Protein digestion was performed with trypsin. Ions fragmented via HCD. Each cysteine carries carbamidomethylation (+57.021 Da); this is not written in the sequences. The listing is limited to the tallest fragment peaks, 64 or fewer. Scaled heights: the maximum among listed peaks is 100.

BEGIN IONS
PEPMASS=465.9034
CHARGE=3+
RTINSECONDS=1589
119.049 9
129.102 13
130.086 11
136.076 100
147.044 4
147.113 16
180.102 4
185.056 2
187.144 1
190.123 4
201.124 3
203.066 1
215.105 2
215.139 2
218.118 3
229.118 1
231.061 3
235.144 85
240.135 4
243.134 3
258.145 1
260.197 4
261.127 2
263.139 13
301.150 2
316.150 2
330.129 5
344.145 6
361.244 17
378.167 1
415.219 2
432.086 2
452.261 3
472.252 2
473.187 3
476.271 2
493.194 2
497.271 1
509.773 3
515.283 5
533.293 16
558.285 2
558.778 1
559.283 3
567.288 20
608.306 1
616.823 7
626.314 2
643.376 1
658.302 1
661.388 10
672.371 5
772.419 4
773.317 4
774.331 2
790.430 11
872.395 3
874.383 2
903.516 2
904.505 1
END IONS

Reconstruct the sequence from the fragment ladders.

The uncharged mass of the precursor at m/z 465.9034 (3+) is 1394.688 Da.

y series read C-terminus first; origin at water plus a proton (19.018):
y1 147.113: +128.095 = K
y2 260.197: +113.084 = L/I
y3 361.244: +101.047 = T
y4 476.271: +115.027 = a mass that would fit D
y5 533.293: +57.022 = G
y6 661.388: +128.095 = K
y7 790.430: +129.042 = E
y8 903.516: +113.086 = L/I
Gap from the last y ion to MH+: 492.18 = residues not identified by this step

b-ion ladder, read starting at the N-terminus, from a single proton (1.007):
b2 263.139: +262.132 = possibly V + Y
b3 378.167: +115.028 = D
b4 493.194: +115.027 = D

From these steps alone: [262.132]DDLEKG[115.027]TLK. L is written for L/I.

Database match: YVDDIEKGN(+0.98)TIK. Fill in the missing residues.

262.132 Da is YV, whose residues add up to 262.132.
115.027 Da is N(+0.98), whose residues add up to 115.027.
Calculated mass 1394.693 Da; observed 1394.688 Da.

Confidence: 0.99
Matched peaks: 129.10: y1-H2O | 130.09: y1-NH3 | 136.08: Imm-Y | 147.11: y1 | 187.14: TI-CO internal | 201.12: DI-CO internal | 203.07: DD-CO internal | 215.11: VD internal | 215.14: TI internal | 229.12: DI internal | 231.06: DD internal | 235.14: a2 | 243.13: IE internal | 258.15: y5-H2O++ | 260.20: y2 | 263.14: b2 | 301.15: KGN(+0.98) internal | 330.13: VDD internal | 344.15: DDI internal | 361.24: y3 | 378.17: b3 | 452.26: y8++ | 473.19: DDIE internal | 476.27: y4 | 493.19: b4 | 509.77: y9++ | 515.28: y5-H2O | 533.29: y5 | 558.29: y10-H2O++ | 558.78: y10-NH3++ | 567.29: y10++ | 608.31: y11-NH3++ | 616.82: y11++ | 643.38: y6-H2O | 661.39: y6 | 772.42: y7-H2O | 790.43: y7 | 903.52: y8